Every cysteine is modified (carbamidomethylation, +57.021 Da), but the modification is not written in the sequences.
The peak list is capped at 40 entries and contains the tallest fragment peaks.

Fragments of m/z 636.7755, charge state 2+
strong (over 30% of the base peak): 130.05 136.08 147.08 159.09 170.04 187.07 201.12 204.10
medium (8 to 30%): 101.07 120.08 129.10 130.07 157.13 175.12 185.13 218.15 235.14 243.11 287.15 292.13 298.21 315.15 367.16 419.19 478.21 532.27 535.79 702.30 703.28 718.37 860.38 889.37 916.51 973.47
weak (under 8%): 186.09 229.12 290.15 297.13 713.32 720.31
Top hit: QWYQNWYGQ (confidence 99%)
Modified residues: none
Formula: C61H73N15O16
Precursor error: +0.4 ppm
Intensity explained: 61%
Measured neutral mass: 1271.536 Da
Order not fixed by the main ion series: Q1-W2, Q4-N5
Ions assigned: 147.08 is y1+; 204.10 is y2+; 367.16 is y3+; 315.15 is b2+; 478.21 is b3+; 720.31 is b5+; 130.05 is y1-NH3+; 186.09 is y2-H2O+; 187.07 is y2-NH3+; 297.13 is b2-H2O+; 702.30 is b5-H2O+; 703.28 is b5-NH3+; 889.37 is b6-NH3+; 101.07 is a1+; 287.15 is a2+; 243.11 is int QN; 292.13 is int YQ; 136.08 is imm(Y); 159.09 is imm(W)

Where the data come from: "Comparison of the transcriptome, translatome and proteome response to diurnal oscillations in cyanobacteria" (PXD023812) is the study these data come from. Organism: Synechocystis sp. PCC 6803 substr. GT-I. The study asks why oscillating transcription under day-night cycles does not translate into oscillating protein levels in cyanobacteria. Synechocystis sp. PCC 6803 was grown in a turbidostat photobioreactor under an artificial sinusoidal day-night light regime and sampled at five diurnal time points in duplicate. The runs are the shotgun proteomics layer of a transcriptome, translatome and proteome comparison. The sample: strain: PCC 6803 substrain GT-I; material: cells; medium: BG-11; setting: turbidostat photobioreactor, artificial day-night light regime, 7% CO2. Protein cleavage by trypsin. Instrument: Q Exactive HF; fragmentation: HCD.